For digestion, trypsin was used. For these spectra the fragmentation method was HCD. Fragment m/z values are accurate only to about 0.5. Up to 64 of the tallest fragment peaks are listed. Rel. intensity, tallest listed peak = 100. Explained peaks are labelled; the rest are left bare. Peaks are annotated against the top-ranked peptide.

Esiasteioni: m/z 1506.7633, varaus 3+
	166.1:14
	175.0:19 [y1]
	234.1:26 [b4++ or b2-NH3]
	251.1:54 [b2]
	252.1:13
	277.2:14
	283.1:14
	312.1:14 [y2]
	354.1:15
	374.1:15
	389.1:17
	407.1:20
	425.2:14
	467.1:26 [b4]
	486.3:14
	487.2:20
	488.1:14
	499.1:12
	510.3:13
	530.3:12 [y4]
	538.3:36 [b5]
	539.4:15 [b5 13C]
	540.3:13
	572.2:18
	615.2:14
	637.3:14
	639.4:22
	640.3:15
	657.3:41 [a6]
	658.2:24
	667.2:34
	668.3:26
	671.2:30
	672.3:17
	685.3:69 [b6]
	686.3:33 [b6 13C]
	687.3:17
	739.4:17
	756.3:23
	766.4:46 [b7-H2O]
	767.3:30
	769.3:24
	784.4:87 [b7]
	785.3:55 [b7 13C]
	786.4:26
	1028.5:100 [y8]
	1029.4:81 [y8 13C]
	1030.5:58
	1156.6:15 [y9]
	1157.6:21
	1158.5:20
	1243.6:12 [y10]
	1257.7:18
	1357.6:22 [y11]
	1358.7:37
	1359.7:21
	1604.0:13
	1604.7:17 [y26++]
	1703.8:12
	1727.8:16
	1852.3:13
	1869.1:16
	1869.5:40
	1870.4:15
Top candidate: LHTDAFVPGQPFELQFLVLENEYQVFVNSKPIC[Carbamidomethyl]QFAHR
ID confidence: 90%
Modified residues: carbamidomethylation on C33; Calculated mass: 4517.2631 Da; Mass error: +1.1 ppm; Share of listed intensity explained: 47%; Bond coverage: 13 of 37; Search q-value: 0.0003